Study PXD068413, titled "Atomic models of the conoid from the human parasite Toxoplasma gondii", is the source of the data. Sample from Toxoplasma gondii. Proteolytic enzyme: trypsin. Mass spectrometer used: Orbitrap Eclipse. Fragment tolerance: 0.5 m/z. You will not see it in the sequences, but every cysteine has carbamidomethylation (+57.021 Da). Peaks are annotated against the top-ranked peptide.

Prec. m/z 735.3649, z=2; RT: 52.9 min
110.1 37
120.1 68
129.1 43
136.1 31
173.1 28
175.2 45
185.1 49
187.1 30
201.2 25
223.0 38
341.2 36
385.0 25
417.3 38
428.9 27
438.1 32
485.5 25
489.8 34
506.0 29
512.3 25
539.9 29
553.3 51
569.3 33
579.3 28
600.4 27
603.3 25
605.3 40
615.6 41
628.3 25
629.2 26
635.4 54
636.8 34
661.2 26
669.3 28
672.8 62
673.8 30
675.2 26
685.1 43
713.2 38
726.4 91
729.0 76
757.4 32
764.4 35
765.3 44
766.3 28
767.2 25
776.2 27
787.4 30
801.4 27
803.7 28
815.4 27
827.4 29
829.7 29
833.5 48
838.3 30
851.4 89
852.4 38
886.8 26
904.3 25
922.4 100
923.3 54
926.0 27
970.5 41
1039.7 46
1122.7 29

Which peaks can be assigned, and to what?
y1 +R 175.2
y7 635.4
y8 +E 764.4
y9 +S 851.4
y10 +A 922.4
y12 +SI 1122.7
b2 +LS 201.2
b4-H2O 417.3
a2 173.1
precursor-H2O++ 726.4
imm. F 120.1
y9 isotope 852.4
y10 isotope 923.3

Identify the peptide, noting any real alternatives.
{"LSFSIASEGASASSR": 0.99}